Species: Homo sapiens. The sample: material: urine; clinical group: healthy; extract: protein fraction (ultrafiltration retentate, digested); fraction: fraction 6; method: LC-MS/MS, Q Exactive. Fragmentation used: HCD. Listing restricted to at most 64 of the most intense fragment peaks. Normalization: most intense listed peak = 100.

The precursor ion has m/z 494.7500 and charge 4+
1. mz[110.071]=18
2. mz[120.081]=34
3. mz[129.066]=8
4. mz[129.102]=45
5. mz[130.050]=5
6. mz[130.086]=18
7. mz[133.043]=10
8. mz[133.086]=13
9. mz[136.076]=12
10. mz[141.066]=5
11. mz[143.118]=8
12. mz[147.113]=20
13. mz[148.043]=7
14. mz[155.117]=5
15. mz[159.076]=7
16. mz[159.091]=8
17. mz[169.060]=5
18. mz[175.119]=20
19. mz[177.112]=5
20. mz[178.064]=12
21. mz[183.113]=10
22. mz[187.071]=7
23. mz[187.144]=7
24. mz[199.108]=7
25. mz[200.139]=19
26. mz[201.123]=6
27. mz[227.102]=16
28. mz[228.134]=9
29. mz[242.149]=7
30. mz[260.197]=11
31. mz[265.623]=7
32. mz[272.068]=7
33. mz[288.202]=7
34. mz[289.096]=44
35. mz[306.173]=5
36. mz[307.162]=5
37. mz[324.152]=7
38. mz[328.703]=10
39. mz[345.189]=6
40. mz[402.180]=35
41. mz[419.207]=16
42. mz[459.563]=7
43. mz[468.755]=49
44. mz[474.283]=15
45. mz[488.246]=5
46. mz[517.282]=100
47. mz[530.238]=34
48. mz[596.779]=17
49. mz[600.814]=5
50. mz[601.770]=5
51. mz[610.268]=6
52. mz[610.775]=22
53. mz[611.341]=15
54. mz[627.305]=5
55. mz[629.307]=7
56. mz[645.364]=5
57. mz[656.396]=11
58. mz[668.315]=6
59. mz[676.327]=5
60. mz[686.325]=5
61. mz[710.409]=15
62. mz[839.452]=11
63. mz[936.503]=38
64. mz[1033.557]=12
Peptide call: C(+57.02)QLQVQGEPPEVHWLR (confidence 99%)
Formula: C87H134N26O25S | Monoisotopic mass: 1974.9734 Da | Share of listed intensity explained: 58% | Bonds covered: 12 of 15 | Protein match: Tyrosine-protein kinase receptor UFO (AXL, P30530) | Location: 56-71 | Taxon: Homo sapiens | Measured neutral mass: 1974.971 Da | Stretches of unproven order: C1-Q2, Q6-E8
Matched peaks:
110.071	imm. H
133.043	a_1
159.076	internal GE-CO
159.091	imm. W
169.060	internal GE-H2O
175.119	y_1
187.071	internal GE
199.108	internal EP-CO
200.139	internal QV-CO
227.102	internal EP
228.134	internal QV
242.149	internal QL
272.068	b_2-NH3
288.202	y_2
289.096	b_2
306.173	y_4(2+)
345.189	y_8(3+)
402.180	b_3
468.755	y_7(2+)
474.283	y_3
517.282	y_8(2+)
530.238	b_4
611.341	y_4
629.307	b_5
710.409	y_5
839.452	y_6
936.503	y_7
1033.557	y_8